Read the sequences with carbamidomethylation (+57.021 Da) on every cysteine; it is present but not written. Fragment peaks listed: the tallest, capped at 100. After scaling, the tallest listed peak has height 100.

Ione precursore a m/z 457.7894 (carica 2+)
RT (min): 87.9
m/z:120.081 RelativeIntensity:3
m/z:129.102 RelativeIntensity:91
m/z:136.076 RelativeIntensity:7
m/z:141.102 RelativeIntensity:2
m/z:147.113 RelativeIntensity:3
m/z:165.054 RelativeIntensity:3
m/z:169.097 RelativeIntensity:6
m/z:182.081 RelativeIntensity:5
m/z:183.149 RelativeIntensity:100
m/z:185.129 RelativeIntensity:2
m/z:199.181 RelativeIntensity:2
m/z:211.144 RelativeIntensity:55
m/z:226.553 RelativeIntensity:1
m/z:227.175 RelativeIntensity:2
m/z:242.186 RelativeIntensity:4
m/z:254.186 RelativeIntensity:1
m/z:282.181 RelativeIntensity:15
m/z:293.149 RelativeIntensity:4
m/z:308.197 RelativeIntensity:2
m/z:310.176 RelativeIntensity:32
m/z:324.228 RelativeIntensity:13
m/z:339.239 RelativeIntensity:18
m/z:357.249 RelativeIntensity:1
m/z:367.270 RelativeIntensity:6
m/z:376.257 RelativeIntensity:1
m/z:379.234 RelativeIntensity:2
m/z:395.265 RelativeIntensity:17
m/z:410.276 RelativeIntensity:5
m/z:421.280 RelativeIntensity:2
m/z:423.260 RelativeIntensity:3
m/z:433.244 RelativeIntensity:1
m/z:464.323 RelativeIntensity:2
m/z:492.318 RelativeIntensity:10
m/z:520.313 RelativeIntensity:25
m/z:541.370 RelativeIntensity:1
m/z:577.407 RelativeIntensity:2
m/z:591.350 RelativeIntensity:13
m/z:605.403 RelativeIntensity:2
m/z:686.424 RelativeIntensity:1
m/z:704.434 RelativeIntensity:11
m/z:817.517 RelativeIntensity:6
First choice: PIIAPIKY
Est. probability: 99%
Alternative assignments: -
Modifications: none
Calculated mass: 913.5637 Da
Backbone bonds with an ion: 7 of 7
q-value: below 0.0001
Protein match: Adenine phosphoribosyltransferase (apt, H9UDI3)
Species: Fervidobacterium pennivorans
Cleavage: one end was not made by the enzyme
Residues the ladder does not order: none
Peak identities:
136.076,Imm-Y
141.102,int(AP-CO)
169.097,int(AP)
182.081,y1
183.149,a2
185.129,int(IA)
199.181,int(II-CO)
211.144,b2
227.175,int(II)
242.186,int(IK)
282.181,int(IAP)
293.149,y2-NH3
310.176,y2
324.228,b3
339.239,int(PIK)
367.270,a4
395.265,b4
410.276,int(APIK)
423.260,y3
464.323,a5
492.318,b5
520.313,y4
577.407,a6
591.350,y5
605.403,b6
704.434,y6
817.517,y7

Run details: The analysed material came from Fervidobacterium pennivorans DSM 9078. The protease used was trypsin. Instrument used: Orbitrap Exploris 480.